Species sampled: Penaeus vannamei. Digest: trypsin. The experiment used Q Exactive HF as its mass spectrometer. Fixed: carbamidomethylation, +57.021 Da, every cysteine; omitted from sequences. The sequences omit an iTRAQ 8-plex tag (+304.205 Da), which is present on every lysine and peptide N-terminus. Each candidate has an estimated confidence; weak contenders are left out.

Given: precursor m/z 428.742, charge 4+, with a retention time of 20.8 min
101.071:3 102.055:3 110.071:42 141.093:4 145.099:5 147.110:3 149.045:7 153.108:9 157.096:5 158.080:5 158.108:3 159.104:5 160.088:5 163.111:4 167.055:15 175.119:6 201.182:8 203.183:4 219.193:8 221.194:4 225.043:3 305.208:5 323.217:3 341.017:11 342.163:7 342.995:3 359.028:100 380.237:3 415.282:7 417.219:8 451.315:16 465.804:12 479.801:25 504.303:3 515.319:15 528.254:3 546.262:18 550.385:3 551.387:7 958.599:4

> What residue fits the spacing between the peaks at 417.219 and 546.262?
The step is 129.043; glutamate (E) has residue mass 129.043 and matches it.

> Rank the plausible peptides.
RVVLGEAHEQNR
Chance of being right: 99%

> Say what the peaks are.
y1 (175.119); y3 (417.219); y4 (546.262); y5(2+) (342.163); b5(2+) (415.282); b6 (958.599); b6(2+) (479.801); b7(2+) (515.319); y4-H2O (528.254); imm(Q) (101.071); imm(E) (102.055); imm(H) (110.071)

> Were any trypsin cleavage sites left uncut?
Missed sites: 1, after R1.

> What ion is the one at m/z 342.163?
The ion y5(2+) gives the peak at m/z 342.163; it corresponds to the last 5 residues (HEQNR), charge 2+.

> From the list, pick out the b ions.
b5, b6 and b7.